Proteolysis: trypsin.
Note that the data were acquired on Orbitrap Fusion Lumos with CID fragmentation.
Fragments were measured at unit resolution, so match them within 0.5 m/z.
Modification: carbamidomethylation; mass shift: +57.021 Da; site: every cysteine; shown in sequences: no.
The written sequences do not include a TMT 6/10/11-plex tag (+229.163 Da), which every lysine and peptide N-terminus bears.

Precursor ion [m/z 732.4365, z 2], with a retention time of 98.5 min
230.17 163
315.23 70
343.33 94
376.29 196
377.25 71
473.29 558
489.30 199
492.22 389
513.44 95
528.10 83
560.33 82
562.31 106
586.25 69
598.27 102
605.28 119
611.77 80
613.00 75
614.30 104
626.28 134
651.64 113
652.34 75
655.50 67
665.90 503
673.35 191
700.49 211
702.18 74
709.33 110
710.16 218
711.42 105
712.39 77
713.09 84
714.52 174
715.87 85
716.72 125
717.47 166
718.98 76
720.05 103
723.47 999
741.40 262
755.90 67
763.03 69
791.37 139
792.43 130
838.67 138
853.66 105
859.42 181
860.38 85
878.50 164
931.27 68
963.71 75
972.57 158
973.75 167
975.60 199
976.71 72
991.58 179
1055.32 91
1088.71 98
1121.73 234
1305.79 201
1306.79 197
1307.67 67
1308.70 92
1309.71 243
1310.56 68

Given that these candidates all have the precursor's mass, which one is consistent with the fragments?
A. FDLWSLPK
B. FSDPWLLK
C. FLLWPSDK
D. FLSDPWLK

Candidate A. The b and y ion matches total 13 for A, 5 for B, 4 for C and 5 for D.

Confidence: 99%
Fragment assignments:
- 723.47: precursor-18(2+)
- 473.29: y2
- 492.22: b2
- 376.29: y1
- 673.35: y4
- 859.42: y5
- 991.58: b6
- 878.50: b5
- 972.57: y6
- 791.37: b4
- 605.28: b3
- 1088.71: b7
- 586.25: y3
- 655.50: y4-18